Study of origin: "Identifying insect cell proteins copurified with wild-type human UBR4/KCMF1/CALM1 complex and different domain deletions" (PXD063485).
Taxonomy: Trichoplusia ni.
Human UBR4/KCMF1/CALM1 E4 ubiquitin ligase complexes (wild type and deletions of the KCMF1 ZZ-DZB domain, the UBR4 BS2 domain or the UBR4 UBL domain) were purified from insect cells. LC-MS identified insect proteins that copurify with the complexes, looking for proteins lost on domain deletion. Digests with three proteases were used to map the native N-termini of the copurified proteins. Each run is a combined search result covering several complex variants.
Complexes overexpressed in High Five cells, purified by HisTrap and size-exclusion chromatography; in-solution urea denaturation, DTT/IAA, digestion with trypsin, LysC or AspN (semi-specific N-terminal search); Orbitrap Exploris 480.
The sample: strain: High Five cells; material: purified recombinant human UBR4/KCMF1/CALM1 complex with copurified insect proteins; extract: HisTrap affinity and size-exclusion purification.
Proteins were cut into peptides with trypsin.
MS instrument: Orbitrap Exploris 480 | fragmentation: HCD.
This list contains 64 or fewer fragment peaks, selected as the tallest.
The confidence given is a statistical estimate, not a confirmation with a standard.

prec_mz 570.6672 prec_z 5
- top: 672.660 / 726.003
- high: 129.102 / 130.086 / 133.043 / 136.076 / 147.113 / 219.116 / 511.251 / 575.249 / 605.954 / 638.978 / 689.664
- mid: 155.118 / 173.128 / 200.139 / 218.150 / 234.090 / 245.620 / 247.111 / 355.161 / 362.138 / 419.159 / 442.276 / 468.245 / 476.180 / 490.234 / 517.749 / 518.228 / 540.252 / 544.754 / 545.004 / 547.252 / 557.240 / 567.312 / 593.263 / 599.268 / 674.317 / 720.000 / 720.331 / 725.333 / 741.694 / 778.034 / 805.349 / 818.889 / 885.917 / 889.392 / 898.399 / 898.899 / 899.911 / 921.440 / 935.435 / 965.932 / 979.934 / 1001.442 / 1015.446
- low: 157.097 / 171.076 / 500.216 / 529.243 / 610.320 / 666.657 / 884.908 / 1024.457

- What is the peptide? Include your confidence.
  M(+15.99)VDGVGVC(+57.02)TVC(+57.02)ARVC(+57.02)HRGHDVSYAK - 99%

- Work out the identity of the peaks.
  y1-H2O at 129.102 | y1-NH3 at 130.086 | imm(C(cam)) at 133.043 | imm(Y) at 136.076 | y1 at 147.113 | int. GV at 157.097 | y2-H2O at 200.139 | y2 at 218.150 | a2 at 219.116 | b2 at 247.111 | b4-CH4SO at 355.161 | b3 at 362.138 | b4 at 419.159 | y4 at 468.245 | a5 at 490.234 | b5-H2O at 500.216 | b6-CH4SO at 511.251 | b5 at 518.228 | a6 at 547.252 | b6-H2O at 557.240 | y5 at 567.312 | b6 at 575.249 | y15+++ at 605.954 | b7-CH4SO at 610.320 | y16+++ at 638.978 | y17+++ at 672.660 | b7 at 674.317 | y18+++ at 726.003 | y20+++ at 778.034 | y15-NH3++ at 899.911

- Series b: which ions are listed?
  b2, b3, b4, b5, b6 and b7.